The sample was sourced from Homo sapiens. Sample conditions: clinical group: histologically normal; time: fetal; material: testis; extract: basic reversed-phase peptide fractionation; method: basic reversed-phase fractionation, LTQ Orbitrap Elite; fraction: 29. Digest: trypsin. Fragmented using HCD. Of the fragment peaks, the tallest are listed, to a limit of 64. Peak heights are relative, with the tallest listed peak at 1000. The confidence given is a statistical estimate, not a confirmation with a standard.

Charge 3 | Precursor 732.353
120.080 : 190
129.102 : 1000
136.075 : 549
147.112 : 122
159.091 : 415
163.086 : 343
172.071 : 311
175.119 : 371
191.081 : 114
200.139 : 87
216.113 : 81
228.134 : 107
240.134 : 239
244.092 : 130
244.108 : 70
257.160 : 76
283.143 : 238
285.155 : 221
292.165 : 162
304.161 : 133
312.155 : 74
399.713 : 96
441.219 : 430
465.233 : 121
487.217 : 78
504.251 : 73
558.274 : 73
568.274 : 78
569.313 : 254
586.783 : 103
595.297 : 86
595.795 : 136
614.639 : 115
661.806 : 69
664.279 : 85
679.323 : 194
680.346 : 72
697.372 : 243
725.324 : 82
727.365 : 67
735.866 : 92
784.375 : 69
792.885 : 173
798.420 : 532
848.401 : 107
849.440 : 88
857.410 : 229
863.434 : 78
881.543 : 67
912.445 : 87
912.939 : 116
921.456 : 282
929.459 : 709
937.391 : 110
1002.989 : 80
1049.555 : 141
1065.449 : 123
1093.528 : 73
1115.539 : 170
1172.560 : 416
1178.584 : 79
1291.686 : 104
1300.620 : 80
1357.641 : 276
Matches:
* [+43.0058]-FYKENLGQGWMTQKHER, probability 99%
Elemental formula: C97H143N29O28S | Monoisotopic mass: 2194.0378 Da | Matched intensity: 69% | From protein: Epoxide hydrolase 1 (EPHX1, P07099) | Residues: 373-389
Marked peaks:
  929.459 y7
  136.075 imm Y
  798.420 y6
  441.219 y3
  1172.560 y9
  159.091 imm W
  175.119 y1
  163.086 a1
  921.456 y15++
  1357.641 y11
  569.313 y4
  697.372 y5
  857.410 y14++
  285.155 internal-NLG
  679.323 y11++
  120.080 imm F
  792.885 y13++
  1115.539 y8
  292.165 internal-YK
  304.161 y2
  244.092 internal-EN
  465.233 y7++
  912.939 y15-NH3++
  614.639 y15+++
  191.081 b1
  228.134 internal-NL
  848.401 y14-H2O++
  586.783 y9++
  399.713 y6++
  735.866 y12++
  200.139 internal-NL-CO
  725.324 b5
  216.113 internal-GW-CO
  1300.620 y10
  1002.989 y16++
  257.160 internal-QK
  558.274 y8++
  680.346 y5-NH3
  244.108 internal-GW
  784.375 y13-NH3++